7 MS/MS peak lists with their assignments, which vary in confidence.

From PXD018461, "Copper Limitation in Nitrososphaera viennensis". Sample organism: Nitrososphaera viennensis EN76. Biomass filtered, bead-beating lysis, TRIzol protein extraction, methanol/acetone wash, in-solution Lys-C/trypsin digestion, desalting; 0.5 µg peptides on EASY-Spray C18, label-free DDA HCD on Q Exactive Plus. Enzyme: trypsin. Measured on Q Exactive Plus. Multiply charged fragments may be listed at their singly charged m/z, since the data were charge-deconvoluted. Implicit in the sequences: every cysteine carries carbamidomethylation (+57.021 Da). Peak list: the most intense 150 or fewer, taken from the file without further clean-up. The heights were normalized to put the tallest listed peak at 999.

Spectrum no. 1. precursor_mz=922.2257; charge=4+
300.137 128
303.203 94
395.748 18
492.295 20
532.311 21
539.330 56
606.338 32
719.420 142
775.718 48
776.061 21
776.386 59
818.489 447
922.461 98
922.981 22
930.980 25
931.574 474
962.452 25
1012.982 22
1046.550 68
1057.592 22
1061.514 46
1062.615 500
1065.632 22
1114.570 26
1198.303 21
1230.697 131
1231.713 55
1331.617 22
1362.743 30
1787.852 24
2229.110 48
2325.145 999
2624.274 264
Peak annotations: 303.203 (y(3)), 539.330 (y(5)), 930.980 (y(16)²⁺), 2325.145 (y(20)), 775.718 (y(20)³⁺), 2624.274 (y(23)), 492.295 (b(5)), 606.338 (b(6)), 719.420 (b(7)), 818.489 (b(8)), 931.574 (b(9)), 1062.615 (b(10)), 1230.697 (b(12)), 300.137 (internal MPA)
Ranking:
- LAGIHNIVIMPAMPGFYHRPQTMDDLIDHVVGK, 0.90
Mass error: +0.2 ppm
From protein: Flavin prenyltransferase UbiX (ubiX, A0A060HHC5)
Location: 155-187
Residues the ladder does not order: L1-H5, P11-A12, P14-Y17, H18-D28, H29-V30, V31-K33

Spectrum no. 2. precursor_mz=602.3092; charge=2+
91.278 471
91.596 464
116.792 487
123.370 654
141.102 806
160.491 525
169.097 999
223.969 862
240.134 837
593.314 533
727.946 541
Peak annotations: 169.097 (b(2)), 240.134 (b(3)), 141.102 (a(2)), 593.314 (precursor-H2O²⁺)
Ranking:
- PAAASVAFQGER, 0.60
- something else, 0.40

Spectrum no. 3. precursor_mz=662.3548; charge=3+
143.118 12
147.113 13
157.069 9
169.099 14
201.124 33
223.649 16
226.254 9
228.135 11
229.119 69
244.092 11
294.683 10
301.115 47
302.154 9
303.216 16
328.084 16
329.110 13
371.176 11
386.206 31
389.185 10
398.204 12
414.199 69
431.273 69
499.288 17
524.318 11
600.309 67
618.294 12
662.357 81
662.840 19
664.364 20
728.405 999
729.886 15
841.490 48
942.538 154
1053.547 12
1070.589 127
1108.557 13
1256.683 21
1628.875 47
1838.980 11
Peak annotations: 147.113 (y(1)), 303.216 (y(2)), 431.273 (y(3)), 728.405 (y(6)), 841.490 (y(7)), 942.538 (y(8)), 1070.589 (y(9)), 1256.683 (y(11)), 664.364 (y(12)²⁺), 729.886 (y(13)²⁺), 1628.875 (y(15)), 229.119 (b(2)), 414.199 (b(4)), 201.124 (a(2)), 386.206 (a(4)), 662.357 (precursor³⁺), 169.099 (internal PA), 228.135 (internal VQ), 244.092 (internal DQ), 301.115 (internal DQG), 302.154 (internal GIM), 389.185 (internal MASV)
Ranking:
- LDQGIMASVQTIPAEQRK, 0.99
Mass error: +0.7 ppm
From protein: ABC uptake transporter, substrate-binding protein (mntA, A0A060HRB6)
Location: 195-212
Residues the ladder does not order: L1-D2, S8-V9, P13-E15

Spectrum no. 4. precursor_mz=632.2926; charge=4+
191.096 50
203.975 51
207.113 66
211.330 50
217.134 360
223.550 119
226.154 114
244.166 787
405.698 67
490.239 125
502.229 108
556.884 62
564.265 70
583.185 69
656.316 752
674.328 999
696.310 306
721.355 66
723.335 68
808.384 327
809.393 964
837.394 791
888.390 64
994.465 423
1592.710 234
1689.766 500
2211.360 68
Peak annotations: 244.166 (y(2)), 721.355 (y(6)), 808.384 (y(7)), 994.465 (y(8)), 723.335 (y(12)²⁺), 1592.710 (y(13)), 1689.766 (y(14)), 490.239 (b(4)), 674.328 (b(6)), 837.394 (b(7)), 226.154 (y(2)-H2O), 656.316 (b(6)-H2O), 809.393 (a(7)), 502.229 (internal PFEQ), 696.310 (internal PFEQGH)
Ranking:
- AFRDPSYPFEQGHWSAYENPK, 0.90
Mass error: +0.5 ppm
From protein: Peptide/opine/nickel ABC uptake transporter, substrate-binding protein (NVIE_016160, A0A060HK31)
Location: 690-710
Residues the ladder does not order: A1-D4, P5-S6, E10-H13, A16-N19, P20-K21

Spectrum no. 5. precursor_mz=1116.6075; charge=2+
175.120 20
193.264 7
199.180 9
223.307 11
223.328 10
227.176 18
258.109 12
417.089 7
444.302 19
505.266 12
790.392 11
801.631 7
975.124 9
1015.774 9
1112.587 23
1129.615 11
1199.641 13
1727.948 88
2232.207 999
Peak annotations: 175.120 (y(1)), 444.302 (y(3)), 1129.615 (y(10)), 1727.948 (y(16)), 227.176 (b(2)), 505.266 (b(4)), 1112.587 (y(10)-NH3), 199.180 (a(2)), 2232.207 (precursor)
Ranking:
- IIYDIGEVLSPGATMVELRR, 0.90
Mass error: +0.9 ppm
From protein: Probable tRNA pseudouridine synthase B (truB, A0A060HG65)
Location: 172-191
Residues the ladder does not order: Y3-D4, I5-S10, P11-E17, L18-R19

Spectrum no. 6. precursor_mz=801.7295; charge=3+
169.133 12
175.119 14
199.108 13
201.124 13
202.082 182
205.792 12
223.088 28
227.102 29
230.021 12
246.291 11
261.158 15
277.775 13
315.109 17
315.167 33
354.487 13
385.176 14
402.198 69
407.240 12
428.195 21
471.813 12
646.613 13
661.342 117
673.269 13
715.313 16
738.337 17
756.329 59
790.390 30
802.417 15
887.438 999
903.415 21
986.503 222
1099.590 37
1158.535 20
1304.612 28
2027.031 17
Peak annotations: 175.119 (y(1)), 661.342 (y(5)), 790.390 (y(6)), 887.438 (y(7)), 986.503 (y(8)), 1099.590 (y(9)), 202.082 (b(2)), 315.167 (b(3)), 402.198 (b(4)), 385.176 (b(4)-NH3), 199.108 (internal PE-CO), 201.124 (internal IS), 227.102 (internal PE), 261.158 (internal FI), 428.195 (internal PCGL)
Ranking:
- SNISPCGLAEQFIVPEWNVSR, 0.90
Mass error: -0.9 ppm
From protein: Putative NAD-dependent alcohol dehydrogenase (NVIE_008530, A0A060HHN2)
Location: 108-128
Residues the ladder does not order: S1-N2, P5-F12, W17-S20

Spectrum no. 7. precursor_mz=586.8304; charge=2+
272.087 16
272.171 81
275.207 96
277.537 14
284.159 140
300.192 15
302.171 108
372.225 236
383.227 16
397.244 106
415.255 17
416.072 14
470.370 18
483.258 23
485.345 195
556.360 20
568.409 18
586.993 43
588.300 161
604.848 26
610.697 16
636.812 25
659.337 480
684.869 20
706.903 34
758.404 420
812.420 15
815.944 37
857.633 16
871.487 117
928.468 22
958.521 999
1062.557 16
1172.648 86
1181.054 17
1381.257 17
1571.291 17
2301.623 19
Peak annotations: 372.225 (y(4)), 659.337 (y(7)), 758.404 (y(8)), 871.487 (y(9)), 958.521 (y(10)), 302.171 (b(3)), 415.255 (b(4)), 483.258 (y(5)-H2O), 284.159 (b(3)-H2O), 397.244 (b(4)-H2O), 1172.648 (precursor), 300.192 (internal SLV)
Ranking:
- TISLVASEPGAK, 0.90
Mass error: +1.2 ppm
From protein: Pyridoxal 5'-phosphate synthase subunit PdxS (pdxS, A0A060HUX4)
Location: 2-13
Residues the ladder does not order: T1-I2, A6-E8, P9-K12